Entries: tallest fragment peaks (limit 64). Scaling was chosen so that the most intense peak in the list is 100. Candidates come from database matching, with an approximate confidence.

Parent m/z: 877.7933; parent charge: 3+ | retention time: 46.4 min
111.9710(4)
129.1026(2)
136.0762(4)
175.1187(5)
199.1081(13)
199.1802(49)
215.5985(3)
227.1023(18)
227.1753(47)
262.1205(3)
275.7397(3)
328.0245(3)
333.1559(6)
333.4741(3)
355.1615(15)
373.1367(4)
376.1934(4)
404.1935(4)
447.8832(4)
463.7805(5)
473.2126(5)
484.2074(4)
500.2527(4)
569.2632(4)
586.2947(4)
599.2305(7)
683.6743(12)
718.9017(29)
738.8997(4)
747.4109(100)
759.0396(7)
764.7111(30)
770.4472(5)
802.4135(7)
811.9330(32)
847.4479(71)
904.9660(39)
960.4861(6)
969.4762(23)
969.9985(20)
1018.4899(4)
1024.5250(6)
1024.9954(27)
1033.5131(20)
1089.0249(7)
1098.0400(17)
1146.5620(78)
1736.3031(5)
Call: LLLPEQEDAEGPGGAVERPLSLNAR
Confidence in the match: confident, 99%
Also possible: none found
Modified residues: none; Calculated mass: 2630.3664 Da; Precursor error: -3.2 ppm; Explained intensity: 81%; Bond coverage: 12 of 24
Peak assignments: 175.1187 y1 | 199.1081 internal PE-CO | 199.1802 a2 | 227.1023 internal PE | 227.1753 b2 | 355.1615 internal PEQ | 373.1367 internal QED | 463.7805 y8^2 | 599.2305 internal PEQED | 718.9017 y14^2 | 738.8997 y15-NH3^2 | 747.4109 y15^2 | 764.7111 y22^3 | 770.4472 y7 | 811.9330 y16^2 | 847.4479 y17^2 | 904.9660 y18^2 | 960.4861 y19-H2O^2 | 1024.9954 y20-NH3^2 | 1033.5131 y20^2 | 1089.0249 y21-H2O^2 | 1098.0400 y21^2 | 1146.5620 y22^2

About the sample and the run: Taxonomy: Homo sapiens. Ions fragmented via HCD.